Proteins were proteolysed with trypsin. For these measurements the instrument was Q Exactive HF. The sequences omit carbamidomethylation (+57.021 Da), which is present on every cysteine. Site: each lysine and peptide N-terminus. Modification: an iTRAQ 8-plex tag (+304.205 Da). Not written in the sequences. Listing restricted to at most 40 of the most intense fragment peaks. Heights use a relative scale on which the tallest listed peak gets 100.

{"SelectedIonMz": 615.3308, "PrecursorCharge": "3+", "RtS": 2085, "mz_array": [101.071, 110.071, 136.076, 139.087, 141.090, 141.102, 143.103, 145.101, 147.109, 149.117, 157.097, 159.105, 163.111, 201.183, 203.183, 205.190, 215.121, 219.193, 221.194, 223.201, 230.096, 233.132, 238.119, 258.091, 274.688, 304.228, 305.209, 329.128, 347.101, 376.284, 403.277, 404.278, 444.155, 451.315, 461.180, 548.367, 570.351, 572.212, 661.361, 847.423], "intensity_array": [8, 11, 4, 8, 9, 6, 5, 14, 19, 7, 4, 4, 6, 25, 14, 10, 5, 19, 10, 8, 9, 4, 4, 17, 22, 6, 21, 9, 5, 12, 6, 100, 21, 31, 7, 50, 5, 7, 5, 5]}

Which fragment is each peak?
101.071: Imm-Q | 230.096: internal-PC-CO | 258.091: internal-PC | 274.688: y2++ | 305.209: whole tag | 329.128: internal-PCA | 347.101: internal-CAD | 376.284: a1 | 404.278: b1 | 444.155: internal-PCAD | 451.315: y1 | 548.367: y2 | 572.212: internal-PCADQ | 661.361: b3 | 847.423: b5

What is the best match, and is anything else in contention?
VPCADQSSFPK
ID confidence: confident, 99%
Lower-ranked matches: none

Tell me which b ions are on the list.
b1, b3 and b5.